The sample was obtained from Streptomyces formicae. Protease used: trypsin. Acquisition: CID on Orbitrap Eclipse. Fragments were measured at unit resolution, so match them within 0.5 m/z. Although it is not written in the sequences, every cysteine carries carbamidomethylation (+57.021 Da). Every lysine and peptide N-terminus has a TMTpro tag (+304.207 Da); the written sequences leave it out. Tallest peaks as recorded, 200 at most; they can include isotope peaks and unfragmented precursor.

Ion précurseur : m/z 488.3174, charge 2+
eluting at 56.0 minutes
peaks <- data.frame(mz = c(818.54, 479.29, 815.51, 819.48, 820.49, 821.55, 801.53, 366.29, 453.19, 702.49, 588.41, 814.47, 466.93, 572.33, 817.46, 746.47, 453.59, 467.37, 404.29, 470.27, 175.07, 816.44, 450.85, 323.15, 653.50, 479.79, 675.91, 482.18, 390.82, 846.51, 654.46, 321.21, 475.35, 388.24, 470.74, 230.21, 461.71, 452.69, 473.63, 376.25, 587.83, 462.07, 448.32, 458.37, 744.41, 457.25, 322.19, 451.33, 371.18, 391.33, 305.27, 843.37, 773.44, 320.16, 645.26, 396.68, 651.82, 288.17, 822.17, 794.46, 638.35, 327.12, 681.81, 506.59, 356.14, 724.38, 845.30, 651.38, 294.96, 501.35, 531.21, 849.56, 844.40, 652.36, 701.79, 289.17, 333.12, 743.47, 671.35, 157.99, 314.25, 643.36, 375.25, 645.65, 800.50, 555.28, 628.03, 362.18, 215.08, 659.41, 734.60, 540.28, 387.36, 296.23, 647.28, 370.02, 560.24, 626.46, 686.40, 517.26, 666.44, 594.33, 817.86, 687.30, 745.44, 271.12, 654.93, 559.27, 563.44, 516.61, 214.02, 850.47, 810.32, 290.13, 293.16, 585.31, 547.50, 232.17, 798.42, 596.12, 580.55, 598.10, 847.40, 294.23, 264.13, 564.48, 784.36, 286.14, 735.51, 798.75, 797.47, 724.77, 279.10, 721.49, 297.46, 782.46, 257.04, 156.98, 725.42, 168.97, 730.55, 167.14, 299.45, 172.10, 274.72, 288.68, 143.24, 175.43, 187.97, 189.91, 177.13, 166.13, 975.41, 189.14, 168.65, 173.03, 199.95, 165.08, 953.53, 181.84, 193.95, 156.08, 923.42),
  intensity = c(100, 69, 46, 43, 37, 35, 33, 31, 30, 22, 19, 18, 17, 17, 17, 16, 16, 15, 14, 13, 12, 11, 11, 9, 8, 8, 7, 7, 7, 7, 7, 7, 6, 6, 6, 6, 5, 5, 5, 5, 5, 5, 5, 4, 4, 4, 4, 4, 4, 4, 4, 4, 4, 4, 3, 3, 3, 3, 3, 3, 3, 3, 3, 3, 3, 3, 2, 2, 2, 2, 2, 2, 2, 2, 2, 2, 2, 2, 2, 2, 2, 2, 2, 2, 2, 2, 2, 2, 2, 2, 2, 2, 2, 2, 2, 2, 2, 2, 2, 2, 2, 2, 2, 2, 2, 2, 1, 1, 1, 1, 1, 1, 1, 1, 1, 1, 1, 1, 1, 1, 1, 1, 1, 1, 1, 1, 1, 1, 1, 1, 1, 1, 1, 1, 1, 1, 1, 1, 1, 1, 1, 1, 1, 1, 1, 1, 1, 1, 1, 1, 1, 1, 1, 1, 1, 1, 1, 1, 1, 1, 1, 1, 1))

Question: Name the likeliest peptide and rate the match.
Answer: VALGGVR (confidence 99%)

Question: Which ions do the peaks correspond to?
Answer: 175.07 [y1], 371.18 [y4-NH3], 376.25 [a1], 388.24 [y4], 404.29 [b1], 457.25 [b2-H2O], 475.35 [b2], 479.29 [p-H2O++], 501.35 [y5], 572.33 [y6], 588.41 [b3], 702.49 [b5], 801.53 [b6]

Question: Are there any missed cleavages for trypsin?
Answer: It has none.

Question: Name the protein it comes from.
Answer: Lon protease (lon, A0ABY3WGJ4), residues 393 to 399.

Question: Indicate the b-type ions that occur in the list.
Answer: b1, b2, b3, b5 and b6.